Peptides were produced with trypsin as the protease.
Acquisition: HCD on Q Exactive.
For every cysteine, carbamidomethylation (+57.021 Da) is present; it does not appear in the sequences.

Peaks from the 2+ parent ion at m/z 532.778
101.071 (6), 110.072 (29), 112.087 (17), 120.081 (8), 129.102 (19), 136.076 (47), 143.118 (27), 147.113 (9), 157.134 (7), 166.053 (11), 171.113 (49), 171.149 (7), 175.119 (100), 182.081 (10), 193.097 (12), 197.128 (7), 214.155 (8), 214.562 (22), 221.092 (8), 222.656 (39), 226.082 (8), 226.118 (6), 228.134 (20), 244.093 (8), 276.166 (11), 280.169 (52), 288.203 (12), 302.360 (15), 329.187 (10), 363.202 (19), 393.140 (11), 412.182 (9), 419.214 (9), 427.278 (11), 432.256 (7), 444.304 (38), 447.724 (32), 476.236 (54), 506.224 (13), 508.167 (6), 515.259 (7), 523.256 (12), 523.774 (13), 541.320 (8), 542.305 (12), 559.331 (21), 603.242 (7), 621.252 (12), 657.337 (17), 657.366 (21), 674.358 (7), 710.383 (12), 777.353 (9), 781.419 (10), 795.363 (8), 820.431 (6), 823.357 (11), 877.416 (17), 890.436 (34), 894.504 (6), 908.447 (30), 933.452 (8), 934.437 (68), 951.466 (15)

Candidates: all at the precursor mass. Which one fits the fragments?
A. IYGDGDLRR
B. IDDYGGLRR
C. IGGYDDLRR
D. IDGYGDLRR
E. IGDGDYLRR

C
b and y ion matches: 9 for A, 6 for B, 14 for C, 9 for D and 8 for E.

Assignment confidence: 99%
Assignments: 175.119 [y1] | 444.304 [y3] | 559.331 [y4] | 280.169 [y4(2+)] | 674.358 [y5] | 419.214 [y6(2+)] | 447.724 [y7(2+)] | 951.466 [y8] | 476.236 [y8(2+)] | 171.113 [b2] | 228.134 [b3] | 506.224 [b5] | 621.252 [b6] | 890.436 [b8] | 427.278 [y3-NH3] | 541.320 [y4-H2O] | 542.305 [y4-NH3] | 657.337 [y5-NH3] | 877.416 [y7-NH3] | 933.452 [y8-H2O] | 934.437 [y8-NH3] | 603.242 [b6-H2O] | 143.118 [a2] | 523.774 [precursor-H2O(2+)] | 193.097 [int GY-CO] | 221.092 [int GY] | 393.140 [int GGYD] | 112.087 [Imm-R-NH3] | 136.076 [Imm-Y]